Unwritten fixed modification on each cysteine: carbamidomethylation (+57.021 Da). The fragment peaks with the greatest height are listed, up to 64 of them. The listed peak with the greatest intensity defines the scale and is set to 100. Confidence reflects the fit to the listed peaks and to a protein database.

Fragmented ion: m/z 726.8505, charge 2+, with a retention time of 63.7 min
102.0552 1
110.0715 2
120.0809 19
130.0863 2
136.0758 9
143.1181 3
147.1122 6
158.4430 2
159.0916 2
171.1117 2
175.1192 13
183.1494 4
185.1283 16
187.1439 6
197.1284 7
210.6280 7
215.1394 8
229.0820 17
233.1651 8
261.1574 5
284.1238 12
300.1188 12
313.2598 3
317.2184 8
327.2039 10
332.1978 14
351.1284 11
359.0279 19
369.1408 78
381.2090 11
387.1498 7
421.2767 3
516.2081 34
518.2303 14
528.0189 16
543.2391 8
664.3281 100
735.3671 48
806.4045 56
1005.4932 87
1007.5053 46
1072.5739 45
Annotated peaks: 147.1122 y1 +K, 381.2090 y3 +YA, 664.3281 y6 +PAD, 735.3671 y7 +A, 806.4045 y8 +A, 229.0820 b2 +[Formyl]-EA, 300.1188 b3 +A, 387.1498 b4 +S, 130.0863 y1-NH3, 369.1408 b4-H2O, 516.2081 b5-H2O, 185.1283 LA internal, 233.1651 FL-CO internal, 261.1574 FL internal, 284.1238 PAD internal, 332.1978 FLA internal, 102.0552 E immonium, 120.0809 F immonium, 136.0758 Y immonium
Hits:
* [Formyl]-EAASFLAAPADYAK - 90%
Modifications: formylation on the N-terminus
Molecular formula: C66H97N15O22
Monoisotopic mass: 1451.6933 Da
Mass error: -4.7 ppm
Bonds covered: 8 of 13
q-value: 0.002
Protein's organism: Chlamydomonas reinhardtii
Observed mass: 1451.686 Da

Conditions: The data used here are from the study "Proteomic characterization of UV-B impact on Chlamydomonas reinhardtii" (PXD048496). This sample is of Chlamydomonas reinhardtii origin. Conditions of this sample: material: cells, membrane-enriched pellet; treatment: UV-B; time: 16 h; medium: High Salt Medium. The peptides come from proteins digested with trypsin. The measurements were made on Q Exactive HF.